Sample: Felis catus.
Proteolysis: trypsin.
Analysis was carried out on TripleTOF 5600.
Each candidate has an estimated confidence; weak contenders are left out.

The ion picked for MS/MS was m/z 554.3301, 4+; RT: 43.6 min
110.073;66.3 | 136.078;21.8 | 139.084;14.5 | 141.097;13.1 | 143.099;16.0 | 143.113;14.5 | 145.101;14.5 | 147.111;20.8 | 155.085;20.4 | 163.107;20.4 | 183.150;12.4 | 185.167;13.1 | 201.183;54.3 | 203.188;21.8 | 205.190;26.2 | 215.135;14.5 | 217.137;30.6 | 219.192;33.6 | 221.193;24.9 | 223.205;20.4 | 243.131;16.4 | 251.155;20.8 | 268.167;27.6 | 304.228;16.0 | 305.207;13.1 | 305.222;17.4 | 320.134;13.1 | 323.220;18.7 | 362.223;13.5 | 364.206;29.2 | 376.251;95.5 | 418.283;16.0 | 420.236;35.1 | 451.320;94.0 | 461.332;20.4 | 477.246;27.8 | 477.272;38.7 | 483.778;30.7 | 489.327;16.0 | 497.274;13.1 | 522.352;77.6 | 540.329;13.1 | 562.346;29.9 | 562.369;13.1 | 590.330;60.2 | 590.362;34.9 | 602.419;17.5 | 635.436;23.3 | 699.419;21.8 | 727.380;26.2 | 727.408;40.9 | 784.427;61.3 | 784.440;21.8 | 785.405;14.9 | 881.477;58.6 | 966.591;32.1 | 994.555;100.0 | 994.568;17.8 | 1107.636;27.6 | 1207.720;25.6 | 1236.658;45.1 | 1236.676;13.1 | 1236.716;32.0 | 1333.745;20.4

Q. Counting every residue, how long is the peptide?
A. A total of 15 residues.

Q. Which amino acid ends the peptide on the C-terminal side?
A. That is lysine (K).

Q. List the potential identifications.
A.
1. (+304.21)-DGIHGPLLEPFVLAK(+304.21) (confidence 0.99)

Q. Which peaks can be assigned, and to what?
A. 110.07 Imm-H, 268.17 internal GPL, 364.21 b(4)++, 420.24 b(1), 451.32 y(1), 522.35 y(2), 562.35 a(3), 635.44 y(3), 727.41 b(4), 784.43 b(5), 881.48 b(6), 994.57 b(7), 1107.64 b(8), 1236.68 b(9), 1333.75 b(10)

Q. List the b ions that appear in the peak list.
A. b1, b4, b5, b6, b7, b8, b9 and b10.

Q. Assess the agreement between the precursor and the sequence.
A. The m/z calculates to 554.3331, so the error is -5.4 ppm.

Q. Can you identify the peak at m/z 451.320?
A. m/z 451.320 is assigned as y(1), that is, the last residue (K), charge 1+.